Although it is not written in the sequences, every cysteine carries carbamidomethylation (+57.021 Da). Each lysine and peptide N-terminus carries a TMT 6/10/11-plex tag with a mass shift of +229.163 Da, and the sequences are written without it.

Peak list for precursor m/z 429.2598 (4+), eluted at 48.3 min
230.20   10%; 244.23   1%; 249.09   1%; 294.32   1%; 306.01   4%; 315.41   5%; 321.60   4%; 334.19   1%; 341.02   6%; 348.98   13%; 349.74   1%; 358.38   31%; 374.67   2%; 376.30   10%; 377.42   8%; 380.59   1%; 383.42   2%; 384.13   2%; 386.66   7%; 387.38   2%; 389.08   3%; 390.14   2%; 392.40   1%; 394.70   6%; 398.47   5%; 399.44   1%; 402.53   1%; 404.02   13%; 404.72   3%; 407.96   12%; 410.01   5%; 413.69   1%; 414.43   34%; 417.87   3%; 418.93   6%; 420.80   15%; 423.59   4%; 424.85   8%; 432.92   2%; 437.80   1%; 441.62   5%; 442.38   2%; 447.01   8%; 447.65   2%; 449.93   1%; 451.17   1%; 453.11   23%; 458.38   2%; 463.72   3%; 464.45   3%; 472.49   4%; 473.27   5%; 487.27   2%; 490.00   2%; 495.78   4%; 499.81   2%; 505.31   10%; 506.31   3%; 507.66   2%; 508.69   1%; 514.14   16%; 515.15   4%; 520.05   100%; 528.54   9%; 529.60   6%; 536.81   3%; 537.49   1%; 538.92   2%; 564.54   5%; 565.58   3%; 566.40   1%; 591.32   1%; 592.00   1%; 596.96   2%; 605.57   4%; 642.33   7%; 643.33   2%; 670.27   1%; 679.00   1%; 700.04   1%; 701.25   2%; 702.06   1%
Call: KAREEHEK, 0.99
Modifications: only the fixed ones | Calculated mass: 1713.0142 Da | Explained intensity: 39% | Protein match: Hsc70-interacting protein (St13, P50503) | Precursor neutral mass: 1713.010 Da | Order not shown by the fragments: K1-R3
Peaks accounted for: 358.38 b5+++ or y1-H2O | 376.30 y1 | 404.02 b6+++ | 407.96 b3++ | 424.85 precursor-H2O++++ | 505.31 y2 | 506.31 y2 13C | 520.05 y6-H2O++ | 642.33 y3 | 643.33 y3 13C

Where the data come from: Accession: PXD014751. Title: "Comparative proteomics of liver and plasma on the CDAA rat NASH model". Taxonomy: Rattus norvegicus. The sample: strain: Han Wistar (RjHan:WI); time: 12 weeks on diet; diet: CDAA and CSAA animals mixed in one TMT plex. Digested with trypsin. Instrument: Orbitrap Fusion Lumos, CID. Expect fragment mass errors of up to 0.5 m/z.